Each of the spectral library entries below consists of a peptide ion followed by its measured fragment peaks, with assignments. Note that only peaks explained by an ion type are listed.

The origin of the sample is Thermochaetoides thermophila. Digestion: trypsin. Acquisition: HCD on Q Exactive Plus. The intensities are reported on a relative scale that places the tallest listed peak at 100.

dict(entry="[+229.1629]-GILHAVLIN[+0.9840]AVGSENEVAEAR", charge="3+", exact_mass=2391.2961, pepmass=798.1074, ms2=[(110.071, 31, "imm(H)"), (175.119, 14, "y(1)"), (230.170, 51, "tag ion"), (246.155, 10, "y(2)"), (325.712, 64, "b(4)++"), (361.230, 100, "b(5)++"), (410.765, 79, "b(6)++"), (467.307, 38, "b(7)++"), (513.358, 21, "b(3)"), (581.362, 53, "b(9)++"), (616.882, 12, "b(10)++"), (650.417, 13, "b(4)"), (666.416, 9, "b(11)++"), (721.454, 10, "b(5)"), (820.524, 9, "b(6)"), (1004.459, 13, "y(9)"), (1061.484, 65, "y(10)"), (1160.554, 18, "y(11)"), (1231.589, 22, "y(12)"), (1346.607, 22, "y(13)")])
Probability correct: 99%